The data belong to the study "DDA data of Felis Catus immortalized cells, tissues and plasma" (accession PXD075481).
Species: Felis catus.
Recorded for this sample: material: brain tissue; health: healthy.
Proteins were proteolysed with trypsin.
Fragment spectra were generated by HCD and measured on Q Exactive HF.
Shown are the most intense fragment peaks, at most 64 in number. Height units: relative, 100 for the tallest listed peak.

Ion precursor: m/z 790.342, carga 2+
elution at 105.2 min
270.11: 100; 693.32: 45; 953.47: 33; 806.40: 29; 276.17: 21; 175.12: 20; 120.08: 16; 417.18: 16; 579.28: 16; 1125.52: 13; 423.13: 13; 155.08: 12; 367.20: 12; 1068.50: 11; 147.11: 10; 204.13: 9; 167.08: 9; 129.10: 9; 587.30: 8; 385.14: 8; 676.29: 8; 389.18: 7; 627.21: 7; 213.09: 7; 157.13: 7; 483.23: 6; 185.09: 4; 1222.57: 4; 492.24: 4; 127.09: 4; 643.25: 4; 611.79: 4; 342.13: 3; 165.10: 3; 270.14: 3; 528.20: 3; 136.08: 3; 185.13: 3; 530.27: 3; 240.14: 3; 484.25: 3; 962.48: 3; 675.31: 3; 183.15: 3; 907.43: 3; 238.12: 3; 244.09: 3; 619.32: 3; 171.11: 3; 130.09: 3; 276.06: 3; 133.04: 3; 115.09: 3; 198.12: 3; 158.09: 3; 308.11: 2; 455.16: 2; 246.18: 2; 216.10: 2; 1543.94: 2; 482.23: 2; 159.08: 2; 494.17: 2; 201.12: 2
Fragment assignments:
y1 +R	175.12
y2 +T	276.17
y4 +SE	492.24
y5 +S	579.28
y6 +N	693.32
y7 +I	806.40
y8 +F	953.47
y9 +D	1068.50
y10 +G	1125.52
y11 +P	1222.57
y11^2	611.79
b4	455.16
b6 +GD	627.21
y1-NH3	158.09
y6-H2O	675.31
y6-NH3	676.29
b5-H2O	494.17
int PG-CO	127.09
int PG	155.08
int DP-CO	185.09
int DP	213.09
int DPG	270.11
int DPGD	385.14
int PGDF	417.18
imm(F)	120.08
Plausible peptides: {"[Gln->pyro-Glu]-QMDPGDFINSSETR": "near certain"}
Mods: cyclisation to pyroglutamate on the N-terminus
Chemical formula: C65H98N18O26S
Organism: Felis catus
Precursor neutral mass: 1578.669 Da